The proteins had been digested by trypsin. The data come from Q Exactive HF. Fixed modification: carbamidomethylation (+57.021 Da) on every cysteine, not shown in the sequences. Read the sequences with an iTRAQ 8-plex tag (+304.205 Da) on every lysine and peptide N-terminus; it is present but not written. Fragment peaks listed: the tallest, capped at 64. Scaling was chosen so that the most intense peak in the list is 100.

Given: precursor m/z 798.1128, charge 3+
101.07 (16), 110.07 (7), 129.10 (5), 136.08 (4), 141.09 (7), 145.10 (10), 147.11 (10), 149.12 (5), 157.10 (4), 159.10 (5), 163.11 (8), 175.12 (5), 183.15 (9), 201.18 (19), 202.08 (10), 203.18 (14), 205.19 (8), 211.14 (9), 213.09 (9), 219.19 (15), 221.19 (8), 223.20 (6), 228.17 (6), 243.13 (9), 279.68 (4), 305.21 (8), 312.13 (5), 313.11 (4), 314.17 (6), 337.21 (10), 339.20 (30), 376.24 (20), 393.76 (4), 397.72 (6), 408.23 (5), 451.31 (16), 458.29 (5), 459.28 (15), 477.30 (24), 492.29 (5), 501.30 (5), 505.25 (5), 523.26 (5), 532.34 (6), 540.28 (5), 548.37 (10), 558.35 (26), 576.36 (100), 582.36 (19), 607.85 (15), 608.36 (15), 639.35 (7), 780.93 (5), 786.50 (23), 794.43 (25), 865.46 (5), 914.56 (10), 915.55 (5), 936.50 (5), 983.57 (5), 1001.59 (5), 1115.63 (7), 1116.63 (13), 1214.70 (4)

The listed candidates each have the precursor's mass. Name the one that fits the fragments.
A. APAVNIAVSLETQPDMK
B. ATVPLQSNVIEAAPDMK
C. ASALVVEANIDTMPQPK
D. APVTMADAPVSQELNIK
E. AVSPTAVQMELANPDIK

ATVPLQSNVIEAAPDMK (B).

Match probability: 99%
Assigned peaks: {"y(1)": 451.31, "y(2)": 582.36, "y(4)": 794.43, "y(4)++": 397.72, "y(5)": 865.46, "y(6)": 936.50, "y(9)++": 639.35, "b(1)": 376.24, "b(2)": 477.30, "b(3)": 576.36, "b(5)": 786.50, "b(6)": 914.56, "b(7)": 1001.59, "b(8)": 1115.63, "b(9)": 1214.70, "b(2)-H2O": 459.28, "b(3)-H2O": 558.35, "b(7)-H2O": 983.57, "a(3)": 548.37, "internal PL-CO": 183.15, "internal PL": 211.14, "internal PD": 213.09, "internal IE": 243.13, "internal PLQ": 339.20, "internal PLQSN": 540.28, "imm(Q)": 101.07, "tag ion": 305.21}